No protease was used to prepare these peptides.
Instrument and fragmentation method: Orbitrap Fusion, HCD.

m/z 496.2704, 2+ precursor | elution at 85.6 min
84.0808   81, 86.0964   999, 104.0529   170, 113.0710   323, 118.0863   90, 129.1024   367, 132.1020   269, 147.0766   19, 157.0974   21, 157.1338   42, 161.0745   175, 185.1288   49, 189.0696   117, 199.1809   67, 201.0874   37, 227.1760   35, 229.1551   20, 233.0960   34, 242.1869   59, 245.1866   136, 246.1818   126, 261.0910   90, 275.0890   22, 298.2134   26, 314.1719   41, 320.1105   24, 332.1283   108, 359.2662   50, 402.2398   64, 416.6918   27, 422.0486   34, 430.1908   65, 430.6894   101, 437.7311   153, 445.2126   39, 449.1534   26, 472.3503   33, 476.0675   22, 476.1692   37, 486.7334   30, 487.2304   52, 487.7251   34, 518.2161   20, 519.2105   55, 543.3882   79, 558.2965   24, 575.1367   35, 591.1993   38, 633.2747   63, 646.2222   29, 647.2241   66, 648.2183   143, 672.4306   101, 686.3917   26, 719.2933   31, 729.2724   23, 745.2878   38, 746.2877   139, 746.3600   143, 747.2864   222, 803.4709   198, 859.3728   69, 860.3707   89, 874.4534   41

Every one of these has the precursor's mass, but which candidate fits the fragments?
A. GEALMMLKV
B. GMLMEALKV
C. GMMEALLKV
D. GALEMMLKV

Answer: C (GMMEALLKV). Tally of matched b and y ions: 7 for A, 10 for B, 15 for C and 7 for D.

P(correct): 99%
Marked peaks: imm(K-NH3) at 84.0808, imm(L/I) at 86.0964, imm(M) at 104.0529, y1 at 118.0863, int. AL-CO at 157.1338, a2 at 161.0745, int. AL at 185.1288, b2 at 189.0696, int. LL-CO at 199.1809, int. EA at 201.0874, int. LL at 227.1760, y2-NH3 at 229.1551, int. ME-CO at 233.0960, int. LK at 242.1869, y2 at 246.1818, int. ME at 261.0910, int. ALL at 298.2134, int. EAL at 314.1719, b3 at 320.1105, int. MEA at 332.1283, y3 at 359.2662, y7++ at 402.2398, b8++ at 437.7311, int. MEAL at 445.2126, b4 at 449.1534, y4 at 472.3503, y5 at 543.3882, b6 at 633.2747, y6 at 672.4306, b7 at 746.3600, y7 at 803.4709, b8 at 874.4534